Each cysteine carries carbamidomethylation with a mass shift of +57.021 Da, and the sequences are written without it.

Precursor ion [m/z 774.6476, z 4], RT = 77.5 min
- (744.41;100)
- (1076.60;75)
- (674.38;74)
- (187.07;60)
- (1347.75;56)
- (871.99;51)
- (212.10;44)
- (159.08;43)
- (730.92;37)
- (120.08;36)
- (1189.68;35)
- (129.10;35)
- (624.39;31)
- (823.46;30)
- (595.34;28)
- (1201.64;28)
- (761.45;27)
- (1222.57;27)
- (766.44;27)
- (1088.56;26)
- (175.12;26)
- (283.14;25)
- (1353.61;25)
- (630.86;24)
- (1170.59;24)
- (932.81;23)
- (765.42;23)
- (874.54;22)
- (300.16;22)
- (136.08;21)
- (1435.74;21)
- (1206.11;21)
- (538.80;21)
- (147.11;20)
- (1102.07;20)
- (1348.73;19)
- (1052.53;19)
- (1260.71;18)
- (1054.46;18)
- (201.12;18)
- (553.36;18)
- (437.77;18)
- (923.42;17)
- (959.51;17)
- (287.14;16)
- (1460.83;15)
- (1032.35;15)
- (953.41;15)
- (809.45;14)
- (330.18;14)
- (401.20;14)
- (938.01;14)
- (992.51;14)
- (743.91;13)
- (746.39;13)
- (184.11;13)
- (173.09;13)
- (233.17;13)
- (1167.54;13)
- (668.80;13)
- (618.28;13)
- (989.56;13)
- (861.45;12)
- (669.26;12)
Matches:
1) DALTNAVAHVDDMPNALSALSDLHAHKLR (confidence 99%)
Mods: none
Error: -0.2 ppm
Share of listed intensity explained: 66%
Bonds covered: 22 of 28
Protein match: Hemoglobin subunit alpha (HBA1, P69905)
Precursor neutral mass: 3094.561 Da
Ion assignments:
159.08	a2
175.12	y1
184.11	int PN-CO
187.07	b2
201.12	int LS
212.10	int PN
283.14	int PNA
287.14	int TNA
300.16	b3
401.20	b4
437.77	y7 2+
538.80	y9 2+
553.36	y4
595.34	y10 2+
624.39	y5
630.86	y11 2+
668.80	b13-NH3 2+
674.38	y12 2+
730.92	y13 2+
761.45	y6
766.44	y14 2+
823.46	y15 2+
871.99	y16 2+
874.54	y7
932.81	y26 3+
989.56	y8
992.51	b10
1052.53	y19 2+
1076.60	y9
1102.07	y20 2+
1170.59	y21 2+
1189.68	y10
1206.11	y22 2+
1222.57	b12
1260.71	y11
1347.75	y12
1353.61	b13
1460.83	y13

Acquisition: The sample derives from Homo sapiens. Fragmentation was done with HCD.